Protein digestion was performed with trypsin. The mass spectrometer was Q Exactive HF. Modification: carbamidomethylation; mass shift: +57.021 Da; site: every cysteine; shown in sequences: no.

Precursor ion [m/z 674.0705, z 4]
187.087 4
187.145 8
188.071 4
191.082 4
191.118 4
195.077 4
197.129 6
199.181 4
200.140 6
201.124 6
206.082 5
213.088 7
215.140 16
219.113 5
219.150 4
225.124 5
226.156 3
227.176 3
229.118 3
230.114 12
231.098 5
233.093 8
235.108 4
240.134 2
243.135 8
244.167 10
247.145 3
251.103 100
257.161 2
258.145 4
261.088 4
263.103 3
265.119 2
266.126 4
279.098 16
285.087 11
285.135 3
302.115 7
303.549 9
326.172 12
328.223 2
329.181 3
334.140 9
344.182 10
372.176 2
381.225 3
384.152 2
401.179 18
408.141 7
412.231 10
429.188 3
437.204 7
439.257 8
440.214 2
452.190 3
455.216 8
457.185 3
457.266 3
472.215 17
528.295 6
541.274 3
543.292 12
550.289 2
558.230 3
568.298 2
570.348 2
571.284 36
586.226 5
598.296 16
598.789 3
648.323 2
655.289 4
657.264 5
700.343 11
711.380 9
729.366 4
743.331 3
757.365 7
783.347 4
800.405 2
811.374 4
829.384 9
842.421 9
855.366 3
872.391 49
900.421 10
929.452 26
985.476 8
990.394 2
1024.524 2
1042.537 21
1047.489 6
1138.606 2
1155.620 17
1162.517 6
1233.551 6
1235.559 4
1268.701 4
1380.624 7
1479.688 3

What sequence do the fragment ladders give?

At charge 4+, a precursor m/z of 674.0705 gives a neutral mass of 2692.253 Da.

Reading from the C-terminal end, the y series starts at water plus a proton (19.018):
y2 244.167: +225.149 = a gap, perhaps K + P
y3 381.225: +137.058 = H
y4 528.295: +147.070 = F
y6 700.343: +172.048 = a gap, perhaps D + G
y7 829.384: +129.041 = E
y8 900.421: +71.037 = A
y9 1047.489: +147.068 = F
y10 1162.517: +115.028 = D
y11 1233.551: +71.034 = A
y12 1380.624: +147.073 = F
y13 1479.688: +99.064 = V
Going from the last y ion to the whole peptide (MH+): 1213.57 = a gap, not read here

The b-ion series, read from the N-terminus, with a start of 1.007 (one proton):
b 401.179: +400.172 = a gap, not read here
b 472.215: +71.036 = A
b 571.284: +99.069 = V
b 757.365: +186.081 = W
b 872.391: +115.026 = D
b 985.476: +113.085 = L/I

From b 985.476, y 1479.688 and the neutral mass: 229.10 = a gap, perhaps Q + T

From these steps alone: [400.172]AVWDL[229.10]VFADFAE[172.048]FH[225.149]. Each L may be isoleucine.

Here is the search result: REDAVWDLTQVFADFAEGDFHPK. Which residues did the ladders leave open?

400.172: RED, 400.171 by calculation
229.10: TQ, 229.106 by calculation
172.048: GD, 172.048 by calculation
225.149: PK, 225.148 by calculation
Total: 2692.256 Da calculated, 2692.253 Da from the precursor.

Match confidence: 99%
Marked peaks: y3 2+ = 191.118; y2-H2O = 226.156; y2 = 244.167; int(TQV) = 329.181; int(FAD) = 334.140; y3 = 381.225; b3-NH3 = 384.152; b3 = 401.179; int(GDFH) = 457.185; b4 = 472.215; y4 = 528.295; a5 = 543.292; b5 = 571.284; b10-H2O 2+ = 598.789; b11-H2O 2+ = 648.323; y6 = 700.343; a6 = 729.366; b6 = 757.365; y7-H2O = 811.374; y7 = 829.384; b7-NH3 = 855.366; b7 = 872.391; y8 = 900.421; b8 = 985.476; y9 = 1047.489; y10 = 1162.517; y11 = 1233.551; y12 = 1380.624; y13 = 1479.688